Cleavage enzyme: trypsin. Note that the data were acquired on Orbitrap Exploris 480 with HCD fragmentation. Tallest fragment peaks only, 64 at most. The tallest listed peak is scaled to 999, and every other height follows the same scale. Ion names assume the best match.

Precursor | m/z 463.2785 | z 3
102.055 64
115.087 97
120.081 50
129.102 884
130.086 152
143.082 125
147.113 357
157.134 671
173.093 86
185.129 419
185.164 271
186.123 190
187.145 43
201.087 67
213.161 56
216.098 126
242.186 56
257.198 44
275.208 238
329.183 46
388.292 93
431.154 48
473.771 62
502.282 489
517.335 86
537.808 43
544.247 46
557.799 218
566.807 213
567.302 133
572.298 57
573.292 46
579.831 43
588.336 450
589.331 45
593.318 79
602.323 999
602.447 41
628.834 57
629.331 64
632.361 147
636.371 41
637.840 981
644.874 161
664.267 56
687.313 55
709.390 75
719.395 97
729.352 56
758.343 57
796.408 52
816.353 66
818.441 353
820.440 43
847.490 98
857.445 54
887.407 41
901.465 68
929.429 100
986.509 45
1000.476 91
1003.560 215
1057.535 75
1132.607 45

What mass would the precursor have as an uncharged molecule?
1386.814 Da [(m/z − 1.00728) × 3].

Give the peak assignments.
- 147.11: y1 +K
- 275.21: y2 +K
- 719.40: y6
- 847.49: y7 +K
- 537.81: y9++ +NI
- 588.34: y10++ +T
- 644.87: y11++ +I
- 213.16: b2 +VI
- 129.10: y1-H2O
- 130.09: y1-NH3
- 257.20: y2-H2O
- 185.16: a2

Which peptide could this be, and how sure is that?
1. VITNIKDITDKK [0.99]
Another precursor seems to contribute: LAAEGKWDELKK/3 at m/z 463.26, with b2 185.13, y3 388.29, y4 517.34, y5 632.36, y6 818.44, b9 1000.48, y8 1003.56, y9 1132.61